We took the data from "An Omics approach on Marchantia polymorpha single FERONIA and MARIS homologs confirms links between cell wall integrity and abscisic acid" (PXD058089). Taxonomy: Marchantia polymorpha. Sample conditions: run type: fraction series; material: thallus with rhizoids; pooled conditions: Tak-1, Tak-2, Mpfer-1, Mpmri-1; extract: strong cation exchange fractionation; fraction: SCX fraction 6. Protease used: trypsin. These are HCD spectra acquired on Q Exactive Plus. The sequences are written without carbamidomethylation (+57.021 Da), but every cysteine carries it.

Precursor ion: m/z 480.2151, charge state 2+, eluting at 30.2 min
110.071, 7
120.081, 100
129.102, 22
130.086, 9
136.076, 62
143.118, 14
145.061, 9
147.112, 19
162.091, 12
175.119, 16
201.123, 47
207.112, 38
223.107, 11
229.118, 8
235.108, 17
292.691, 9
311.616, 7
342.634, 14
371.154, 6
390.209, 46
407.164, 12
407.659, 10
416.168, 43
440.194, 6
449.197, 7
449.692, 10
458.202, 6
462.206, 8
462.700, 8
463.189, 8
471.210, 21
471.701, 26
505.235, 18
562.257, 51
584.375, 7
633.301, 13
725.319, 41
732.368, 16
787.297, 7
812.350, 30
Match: FSYGN[Deamidated]SGAR
Confidence: 0.99
Other candidates: none close
Formula: C41H58N12O15 | Calculated monoisotopic mass: 958.4145 Da | Precursor mass error: +1.2 ppm | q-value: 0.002 | Neutral mass: 958.416 Da
Annotation:
  120.081 immonium F
  136.076 immonium Y
  145.061 int. SG
  175.119 y1
  207.112 a2
  235.108 b2
  390.209 y4
  471.210 precursor-H2O²⁺
  471.701 precursor-NH3²⁺
  505.235 y5
  562.257 y6
  725.319 y7
  812.350 y8